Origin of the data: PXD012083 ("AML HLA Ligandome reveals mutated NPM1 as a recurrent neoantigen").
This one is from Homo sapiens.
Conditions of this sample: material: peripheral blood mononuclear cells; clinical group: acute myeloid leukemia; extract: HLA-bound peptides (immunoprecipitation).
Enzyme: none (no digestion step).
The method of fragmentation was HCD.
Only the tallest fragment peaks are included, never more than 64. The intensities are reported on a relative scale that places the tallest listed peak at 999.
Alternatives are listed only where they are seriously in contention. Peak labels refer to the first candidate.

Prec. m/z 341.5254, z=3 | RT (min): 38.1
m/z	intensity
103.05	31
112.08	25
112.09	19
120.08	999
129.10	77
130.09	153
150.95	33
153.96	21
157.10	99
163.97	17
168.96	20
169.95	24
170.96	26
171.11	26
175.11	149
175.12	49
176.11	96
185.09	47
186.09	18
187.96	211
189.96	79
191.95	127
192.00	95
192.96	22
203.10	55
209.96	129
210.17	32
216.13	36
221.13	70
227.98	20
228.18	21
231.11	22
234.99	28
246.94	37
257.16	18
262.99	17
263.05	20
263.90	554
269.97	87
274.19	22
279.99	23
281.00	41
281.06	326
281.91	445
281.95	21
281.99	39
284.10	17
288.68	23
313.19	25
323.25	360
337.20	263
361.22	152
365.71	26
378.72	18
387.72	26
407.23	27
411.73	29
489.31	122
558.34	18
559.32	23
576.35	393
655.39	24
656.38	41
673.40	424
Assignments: [(175.12, "y1 +R"), (274.19, "y2 +V"), (361.22, "y3 +S"), (489.31, "y4 +K"), (576.35, "y5 +S"), (288.68, "y5++"), (673.40, "y6 +P"), (337.20, "y6++"), (387.72, "y7++ +T"), (257.16, "y2-NH3"), (558.34, "y5-H2O"), (559.32, "y5-NH3"), (655.39, "y6-H2O"), (656.38, "y6-NH3"), (378.72, "y7-H2O++"), (231.11, "b2-H2O"), (221.13, "a2"), (157.10, "internal PS-CO"), (175.11, "internal TT-CO"), (185.09, "internal PS"), (203.10, "internal TT"), (216.13, "internal SK"), (313.19, "internal PSK"), (112.09, "imm R-NH3"), (120.08, "imm F")]
Sequence: FTTPSKSVR (high)
Modified residues: none | Molecular formula: C45H75N13O14 | Calculated monoisotopic mass: 1021.5556 Da | Mass error: -1.2 ppm | Matched intensity: 48% | Backbone bonds with an ion: 7 of 8 | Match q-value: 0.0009 | Taxon: Homo sapiens | Order not fixed by the main ion series: F1-T2